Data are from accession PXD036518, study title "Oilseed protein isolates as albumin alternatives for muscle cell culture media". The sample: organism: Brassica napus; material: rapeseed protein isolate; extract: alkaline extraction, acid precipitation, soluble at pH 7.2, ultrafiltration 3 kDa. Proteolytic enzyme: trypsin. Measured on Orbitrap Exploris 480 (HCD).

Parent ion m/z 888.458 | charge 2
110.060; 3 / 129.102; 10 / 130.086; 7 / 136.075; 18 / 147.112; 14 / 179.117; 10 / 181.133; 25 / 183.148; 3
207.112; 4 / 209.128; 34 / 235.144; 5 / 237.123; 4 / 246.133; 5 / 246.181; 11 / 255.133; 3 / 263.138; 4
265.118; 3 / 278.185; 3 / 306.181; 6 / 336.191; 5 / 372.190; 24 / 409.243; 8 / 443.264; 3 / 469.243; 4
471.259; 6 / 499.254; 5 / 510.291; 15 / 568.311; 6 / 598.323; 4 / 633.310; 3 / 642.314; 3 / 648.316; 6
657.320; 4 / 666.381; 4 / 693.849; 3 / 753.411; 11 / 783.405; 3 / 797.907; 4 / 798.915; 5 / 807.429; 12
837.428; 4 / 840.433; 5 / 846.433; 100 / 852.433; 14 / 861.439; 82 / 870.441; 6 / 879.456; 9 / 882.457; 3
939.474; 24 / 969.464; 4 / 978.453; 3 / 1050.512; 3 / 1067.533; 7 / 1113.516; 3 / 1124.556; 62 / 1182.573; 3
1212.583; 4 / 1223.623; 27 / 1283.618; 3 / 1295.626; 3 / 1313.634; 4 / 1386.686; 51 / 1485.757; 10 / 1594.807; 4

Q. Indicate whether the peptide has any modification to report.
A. Yes - a hexose on K1.

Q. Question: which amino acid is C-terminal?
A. Lysine (K).

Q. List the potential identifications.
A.
* K[Hex]VYVGQGESGVTYVK (90%)

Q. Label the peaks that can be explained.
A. y1-H2O 129.102 | y1-NH3 130.086 | immonium Y 136.075 | y1 147.112 | y2 246.181 | y3 409.243 | y4 510.291 | y6 666.381 | y13++ 693.849 | y7 753.411 | b6 837.428 | prec-H2O++ 879.456 | y8 882.457 | y9 939.474 | y10-NH3 1050.512 | y10 1067.533 | y11 1124.556 | y12 1223.623 | y13 1386.686 | y14 1485.757